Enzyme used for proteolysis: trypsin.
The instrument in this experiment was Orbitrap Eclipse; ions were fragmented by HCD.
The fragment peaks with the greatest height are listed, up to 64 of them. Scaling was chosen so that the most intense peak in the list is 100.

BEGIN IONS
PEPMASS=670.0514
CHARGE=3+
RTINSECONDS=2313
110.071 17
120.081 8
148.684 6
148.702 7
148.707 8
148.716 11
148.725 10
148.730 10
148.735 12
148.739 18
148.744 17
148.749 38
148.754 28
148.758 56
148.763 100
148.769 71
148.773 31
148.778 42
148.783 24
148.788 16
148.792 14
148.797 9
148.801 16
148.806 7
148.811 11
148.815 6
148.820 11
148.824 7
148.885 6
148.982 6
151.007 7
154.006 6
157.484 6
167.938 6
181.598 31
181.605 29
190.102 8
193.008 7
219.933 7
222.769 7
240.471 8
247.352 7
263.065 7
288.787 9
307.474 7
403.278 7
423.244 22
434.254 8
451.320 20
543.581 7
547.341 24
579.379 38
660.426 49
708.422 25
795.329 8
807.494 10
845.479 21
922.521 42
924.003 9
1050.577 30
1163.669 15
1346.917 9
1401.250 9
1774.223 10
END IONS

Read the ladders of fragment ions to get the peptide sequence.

For precursor m/z 670.0514 and charge 3+: neutral mass 2007.132 Da.

y series, C-terminal end first, starting from the mass of water plus a proton (19.018):
y1 451.320: +432.302 = K(+304.21)
y? 579.379: +128.059 = perhaps Q, or A + G (order unknown)
y? 708.422: +129.043 = E
y? 845.479: +137.057 = H
Remainder from the last y ion to MH+: 1162.66 = an unassigned stretch

b series, read from the N-terminus, beginning at a proton (1.007):
b1 434.254: +433.247 = E with the terminal +304.21
b2 547.341: +113.087 = L/I
b3 660.426: +113.085 = L/I
b4 807.494: +147.068 = F
b5 922.521: +115.027 = D
b6 1050.577: +128.056 = Q
b7 1163.669: +113.092 = L/I

Putting the steps together: (tmtpro)-ELLFDQLHE(128.059 Da)K(tmtpro). This is not a full sequence. Each L may be isoleucine.

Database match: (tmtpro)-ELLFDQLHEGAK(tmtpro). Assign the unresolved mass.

The gap of 128.059 is GA, calculated 128.059.
The whole peptide comes to 2007.129 Da, against 2007.132 measured.

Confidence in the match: near certain
Peak labels: 660.426 b3; 922.521 b5; 579.379 y3; 1050.577 b6; 708.422 y4; 547.341 b2; 423.244 y5²⁺; 845.479 y5; 451.320 y1; 110.071 imm H; 1163.669 b7; 807.494 b4; 434.254 b1; 120.081 imm F